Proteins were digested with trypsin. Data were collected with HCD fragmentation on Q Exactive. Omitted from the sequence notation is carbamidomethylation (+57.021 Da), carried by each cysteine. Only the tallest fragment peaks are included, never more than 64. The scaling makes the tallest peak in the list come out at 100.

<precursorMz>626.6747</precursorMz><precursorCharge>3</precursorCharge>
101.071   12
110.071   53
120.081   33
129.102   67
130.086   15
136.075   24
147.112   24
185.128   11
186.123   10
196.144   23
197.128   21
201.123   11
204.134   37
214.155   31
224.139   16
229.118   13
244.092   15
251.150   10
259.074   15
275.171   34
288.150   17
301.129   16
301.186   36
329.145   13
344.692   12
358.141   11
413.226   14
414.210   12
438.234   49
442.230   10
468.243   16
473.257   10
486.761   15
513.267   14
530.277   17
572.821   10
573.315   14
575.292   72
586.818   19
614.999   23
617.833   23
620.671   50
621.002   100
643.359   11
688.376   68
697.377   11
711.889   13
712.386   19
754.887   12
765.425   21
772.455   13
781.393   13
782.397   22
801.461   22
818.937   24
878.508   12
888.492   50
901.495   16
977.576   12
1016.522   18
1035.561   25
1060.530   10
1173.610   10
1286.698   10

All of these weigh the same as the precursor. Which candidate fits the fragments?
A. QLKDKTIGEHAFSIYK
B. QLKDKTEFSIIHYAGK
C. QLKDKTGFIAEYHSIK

Best fit: B
Count the b and y ions that match: 4 for A, 14 for B and 4 for C.

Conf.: 99%
Annotated peaks: 147.112 -> y1 | 204.134 -> y2 | 275.171 -> y3 | 438.234 -> y4 | 575.292 -> y5 | 288.150 -> y5^2 | 688.376 -> y6 | 344.692 -> y6^2 | 801.461 -> y7 | 888.492 -> y8 | 1035.561 -> y9 | 697.377 -> y12^2 | 754.887 -> y13^2 | 818.937 -> y14^2 | 129.102 -> y1-H2O | 130.086 -> y1-NH3 | 186.123 -> y2-H2O | 224.139 -> b2-H2O | 468.243 -> b4-NH3 | 413.226 -> b7-H2O^2 | 486.761 -> b8-H2O^2 | 1060.530 -> b9-NH3 | 530.277 -> b9-H2O^2 | 1173.610 -> b10-NH3 | 586.818 -> b10-H2O^2 | 1286.698 -> b11-NH3 | 643.359 -> b11-H2O^2 | 711.889 -> b12-H2O^2 | 712.386 -> b12-NH3^2 | 101.071 -> a1 | 214.155 -> a2 | 620.671 -> parent-H2O^3 | 621.002 -> parent-NH3^3 | 201.123 -> int(SI) | 251.150 -> int(IH) | 301.129 -> int(HY) | 414.210 -> int(IHY) | 110.071 -> imm(H) | 120.081 -> imm(F) | 136.075 -> imm(Y)